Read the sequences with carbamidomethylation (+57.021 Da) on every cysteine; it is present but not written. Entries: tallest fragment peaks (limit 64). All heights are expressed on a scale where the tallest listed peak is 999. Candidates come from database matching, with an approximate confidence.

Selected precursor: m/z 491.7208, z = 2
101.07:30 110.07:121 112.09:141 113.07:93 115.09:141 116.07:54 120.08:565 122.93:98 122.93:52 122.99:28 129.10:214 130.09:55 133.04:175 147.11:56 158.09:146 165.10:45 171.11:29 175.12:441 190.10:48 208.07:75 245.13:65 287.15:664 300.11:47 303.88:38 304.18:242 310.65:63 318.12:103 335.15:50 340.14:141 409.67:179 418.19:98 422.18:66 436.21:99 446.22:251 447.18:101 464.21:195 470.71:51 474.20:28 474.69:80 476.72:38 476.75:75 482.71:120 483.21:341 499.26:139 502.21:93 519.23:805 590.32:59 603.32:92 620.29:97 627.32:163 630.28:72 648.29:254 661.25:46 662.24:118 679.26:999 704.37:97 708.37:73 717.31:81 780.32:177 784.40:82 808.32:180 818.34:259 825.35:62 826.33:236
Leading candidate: FRCPSCR (very high, 99%)
Formula: C39H63N15O11S2; Theoretical neutral mass: 981.4273 Da; Mass error: -0.2 ppm; Matched intensity: 70%; Backbone bonds with an ion: 6 of 6; Precursor neutral mass: 981.427 Da; Order taken from the database: none
Assigned peaks:
112.09 → imm R-NH3
120.08 → imm F
133.04 → imm C(cam)
158.09 → y1-NH3
175.12 → y1
287.15 → b2-NH3
304.18 → b2
318.12 → y2-NH3
335.15 → y2
340.14 → y5(2+)
409.67 → y6-NH3(2+)
418.19 → y6(2+)
422.18 → y3
436.21 → a3
447.18 → b3-NH3
464.21 → b3
482.71 → p-H2O(2+)
483.21 → p-NH3(2+)
502.21 → y4-NH3
519.23 → y4
620.29 → a5
630.28 → b5-H2O
648.29 → b5
661.25 → y5-H2O
662.24 → y5-NH3
679.26 → y5
780.32 → a6
808.32 → b6
818.34 → y6-NH3

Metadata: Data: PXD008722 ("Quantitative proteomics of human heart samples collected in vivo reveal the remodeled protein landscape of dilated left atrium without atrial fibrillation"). Biological source: Homo sapiens. Enzymatic digestion was performed using trypsin. Fragmentation was carried out by HCD, with Q Exactive as the instrument.